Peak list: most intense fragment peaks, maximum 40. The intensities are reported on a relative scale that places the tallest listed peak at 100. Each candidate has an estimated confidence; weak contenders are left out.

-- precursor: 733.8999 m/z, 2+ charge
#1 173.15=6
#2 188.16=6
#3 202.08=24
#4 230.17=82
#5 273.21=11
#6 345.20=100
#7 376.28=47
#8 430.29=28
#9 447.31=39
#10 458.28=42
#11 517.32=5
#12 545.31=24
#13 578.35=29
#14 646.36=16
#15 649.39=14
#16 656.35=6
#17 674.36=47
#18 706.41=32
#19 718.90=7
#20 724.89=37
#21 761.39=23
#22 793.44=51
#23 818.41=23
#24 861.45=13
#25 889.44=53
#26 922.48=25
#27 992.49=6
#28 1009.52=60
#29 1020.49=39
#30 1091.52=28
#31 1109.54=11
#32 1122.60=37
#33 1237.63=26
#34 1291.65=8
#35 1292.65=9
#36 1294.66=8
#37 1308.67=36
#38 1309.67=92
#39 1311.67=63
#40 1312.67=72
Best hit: (tmt)-DISESGAMAK(tmt) - firm, 99%
Modified residues: a TMT 6/10/11-plex tag on the N-terminus and a TMT 6/10/11-plex tag on K10
Molecular formula: C56[13C]8H109N13[15N]2O21S
Theoretical neutral mass: 1465.7852 Da
Mass error: +0.0 ppm
Explained intensity: 71%
Bonds covered: 9 of 9
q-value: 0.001
Measured neutral mass: 1465.785 Da
Residues whose order the peaks leave open: none
Annotation:
#1 173.15=6 ?
#2 188.16=6 ?
#3 202.08=24 ?
#4 230.17=82 whole tag
#5 273.21=11 ?
#6 345.20=100 b1
#7 376.28=47 y1
#8 430.29=28 a2
#9 447.31=39 y2
#10 458.28=42 b2
#11 517.32=5 a3
#12 545.31=24 b3
#13 578.35=29 y3
#14 646.36=16 a4
#15 649.39=14 y4
#16 656.35=6 b4-H2O
#17 674.36=47 b4
#18 706.41=32 y5
#19 718.90=7 ?
#20 724.89=37 precursor-H2O++
#21 761.39=23 b5
#22 793.44=51 y6
#23 818.41=23 b6
#24 861.45=13 a7
#25 889.44=53 b7
#26 922.48=25 y7
#27 992.49=6 y8-NH3
#28 1009.52=60 y8
#29 1020.49=39 b8
#30 1091.52=28 b9
#31 1109.54=11 ?
#32 1122.60=37 y9
#33 1237.63=26 ?
#34 1291.65=8 ?
#35 1292.65=9 ?
#36 1294.66=8 ?
#37 1308.67=36 ?
#38 1309.67=92 ?
#39 1311.67=63 ?
#40 1312.67=72 ?

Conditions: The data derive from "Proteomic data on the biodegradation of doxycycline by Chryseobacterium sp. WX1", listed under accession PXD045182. Organism: Chryseobacterium sp. P567. Experimental condition: strain: WX1; material: cells; time: 24 h; medium: doxycycline degradation medium. Peptides were generated by digestion with trypsin. These are HCD spectra acquired on Orbitrap Exploris 480.